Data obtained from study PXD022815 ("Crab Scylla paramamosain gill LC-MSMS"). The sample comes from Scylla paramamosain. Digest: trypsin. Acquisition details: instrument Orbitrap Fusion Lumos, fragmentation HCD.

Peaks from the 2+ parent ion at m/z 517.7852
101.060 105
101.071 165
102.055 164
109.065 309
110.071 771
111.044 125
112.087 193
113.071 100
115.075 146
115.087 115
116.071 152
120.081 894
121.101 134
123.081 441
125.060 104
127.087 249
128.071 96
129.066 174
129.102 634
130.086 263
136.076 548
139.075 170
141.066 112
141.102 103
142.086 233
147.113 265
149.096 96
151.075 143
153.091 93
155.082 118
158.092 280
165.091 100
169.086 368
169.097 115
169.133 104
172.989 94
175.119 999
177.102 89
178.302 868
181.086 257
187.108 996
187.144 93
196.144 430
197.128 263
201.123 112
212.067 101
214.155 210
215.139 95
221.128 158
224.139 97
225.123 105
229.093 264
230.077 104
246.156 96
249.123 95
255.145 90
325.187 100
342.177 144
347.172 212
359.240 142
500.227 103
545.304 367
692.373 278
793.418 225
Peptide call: QLTFGEIAR (near certain, 99%)
Chemical formula: C46H75N13O14
Precursor error: +0.2 ppm
Share of listed intensity explained: 28%
Cleavages seen: 6 of 8
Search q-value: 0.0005
Protein: methylcrotonoyl-CoA carboxylase (O3P69_019281, A0AAW0SV51)
Residues: 13-21
Taxon: Scylla paramamosain
Marked peaks:
- 101.071: a1
- 102.055: imm. E
- 112.087: imm. R-NH3
- 120.081: imm. F
- 158.092: y1-NH3
- 175.119: y1
- 214.155: a2
- 224.139: b2-H2O
- 225.123: b2-NH3
- 246.156: y2
- 325.187: b3-H2O
- 359.240: y3
- 545.304: y5
- 692.373: y6
- 793.418: y7